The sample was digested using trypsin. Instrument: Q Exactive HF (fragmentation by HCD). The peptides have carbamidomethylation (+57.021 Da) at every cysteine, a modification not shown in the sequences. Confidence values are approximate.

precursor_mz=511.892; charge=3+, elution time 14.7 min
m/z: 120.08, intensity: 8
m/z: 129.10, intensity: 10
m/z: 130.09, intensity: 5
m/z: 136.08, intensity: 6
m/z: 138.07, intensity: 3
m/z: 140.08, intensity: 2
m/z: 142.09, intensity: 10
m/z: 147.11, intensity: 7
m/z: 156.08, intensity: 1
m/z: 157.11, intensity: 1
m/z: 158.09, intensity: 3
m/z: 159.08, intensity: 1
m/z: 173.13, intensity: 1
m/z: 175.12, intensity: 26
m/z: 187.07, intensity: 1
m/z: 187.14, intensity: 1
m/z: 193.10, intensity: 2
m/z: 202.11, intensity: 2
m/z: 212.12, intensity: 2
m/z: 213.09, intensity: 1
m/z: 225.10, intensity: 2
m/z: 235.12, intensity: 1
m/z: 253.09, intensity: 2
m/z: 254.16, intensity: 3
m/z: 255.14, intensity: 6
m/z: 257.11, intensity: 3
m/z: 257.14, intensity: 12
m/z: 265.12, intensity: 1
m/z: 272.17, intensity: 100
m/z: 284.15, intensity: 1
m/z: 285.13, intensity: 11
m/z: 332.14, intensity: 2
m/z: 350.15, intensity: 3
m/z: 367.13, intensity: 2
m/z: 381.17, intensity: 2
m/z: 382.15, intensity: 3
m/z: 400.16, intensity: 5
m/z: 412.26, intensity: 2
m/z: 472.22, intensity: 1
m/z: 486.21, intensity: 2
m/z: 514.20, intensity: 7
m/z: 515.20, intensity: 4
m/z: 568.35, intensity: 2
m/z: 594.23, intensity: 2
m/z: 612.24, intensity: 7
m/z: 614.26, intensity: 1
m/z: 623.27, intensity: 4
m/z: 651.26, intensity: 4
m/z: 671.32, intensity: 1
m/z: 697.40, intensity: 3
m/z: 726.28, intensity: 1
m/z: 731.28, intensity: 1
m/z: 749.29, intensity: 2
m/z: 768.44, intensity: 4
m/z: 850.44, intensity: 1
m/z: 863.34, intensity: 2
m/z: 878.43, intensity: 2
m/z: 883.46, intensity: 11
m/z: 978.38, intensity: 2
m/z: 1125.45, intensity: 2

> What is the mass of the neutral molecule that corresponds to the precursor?
The value is 1532.654 Da, the product of (m/z − 1.00728) and 3.

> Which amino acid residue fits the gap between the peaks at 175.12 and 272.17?
The peaks are 97.05 apart, matching proline (P) with residue mass 97.05.

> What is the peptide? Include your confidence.
HFNDHPDHFDPR
Conf.: 99%
Not ruled out: none

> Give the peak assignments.
y1 175.12, y2 272.17, y5 671.32, b2 285.13, b4 514.20, b5 651.26, b7 863.34, y1-18 157.11, y1-17 158.09, y2-18 254.16, y2-17 255.14, b3-18 381.17, b3-17 382.15, a2 257.14, a4 486.21, a5 623.27, int. PD 213.09, int. DH-28 225.10, int. HP 235.12, int. DH 253.09, int. DHP 350.15, int. NDH 367.13, int. DHF 400.16, int. PDHFD 612.24, immonium F 120.08

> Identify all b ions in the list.
b2, b4, b5 and b7.

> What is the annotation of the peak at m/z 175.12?
The peak at m/z 175.12 comes from y1, that is, the last residue (R), charge 1+.